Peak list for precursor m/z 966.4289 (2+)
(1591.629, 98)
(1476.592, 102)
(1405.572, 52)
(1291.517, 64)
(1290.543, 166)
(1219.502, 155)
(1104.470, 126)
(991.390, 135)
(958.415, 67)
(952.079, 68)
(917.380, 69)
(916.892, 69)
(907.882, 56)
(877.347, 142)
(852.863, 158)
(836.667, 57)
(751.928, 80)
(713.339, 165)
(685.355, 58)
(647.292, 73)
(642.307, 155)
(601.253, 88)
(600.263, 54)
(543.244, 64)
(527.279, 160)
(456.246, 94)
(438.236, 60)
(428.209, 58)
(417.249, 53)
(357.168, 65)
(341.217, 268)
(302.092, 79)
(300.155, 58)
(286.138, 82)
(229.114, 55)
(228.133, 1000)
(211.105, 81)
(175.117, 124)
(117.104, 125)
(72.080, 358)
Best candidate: VQIDADADLNDDDDLER [almost certain, 99%]
Formula: C77H122N22O36 | Bond coverage: 13 of 16 | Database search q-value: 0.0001 | Observed mass: 1930.843 Da
Peak labels:
(1591.629, 98) <y14>
(1476.592, 102) <y13>
(1405.572, 52) <y12>
(1291.517, 64) <?>
(1290.543, 166) <y11>
(1219.502, 155) <y10>
(1104.470, 126) <y9>
(991.390, 135) <y8>
(958.415, 67) <?>
(952.079, 68) <?>
(917.380, 69) <?>
(916.892, 69) <y16++>
(907.882, 56) <y16-H2O++>
(877.347, 142) <y7>
(852.863, 158) <y15++>
(836.667, 57) <?>
(751.928, 80) <?>
(713.339, 165) <b7>
(685.355, 58) <?>
(647.292, 73) <y5>
(642.307, 155) <b6>
(601.253, 88) <y10-H2O++>
(600.263, 54) <?>
(543.244, 64) <?>
(527.279, 160) <b5>
(456.246, 94) <b4>
(438.236, 60) <b4-H2O>
(428.209, 58) <int. QIDA>
(417.249, 53) <y3>
(357.168, 65) <?>
(341.217, 268) <b3>
(302.092, 79) <?>
(300.155, 58) <int. IDA>
(286.138, 82) <?>
(229.114, 55) <?>
(228.133, 1000) <b2>
(211.105, 81) <b2-NH3>
(175.117, 124) <y1>
(117.104, 125) <?>
(72.080, 358) <imm. V>

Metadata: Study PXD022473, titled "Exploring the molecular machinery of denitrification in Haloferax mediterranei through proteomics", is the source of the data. organism=Haloferax mediterranei ATCC 33500. Sample conditions: strain: R-4 (ATCC 33500); material: membrane fraction (detergent micelles); genotype: wild type; treatment: anaerobic with 50 mM nitrate (denitrifying); time: 6 days anaerobic incubation; medium: 20% salt water with 0.5% yeast extract; extract: Triton X-100 solubilised membrane proteins; method: reversed-phase peptide LC, positive ESI QTOF, Auto MS/MS. The proteins underwent trypsin digestion. The spectra were recorded with CID fragmentation.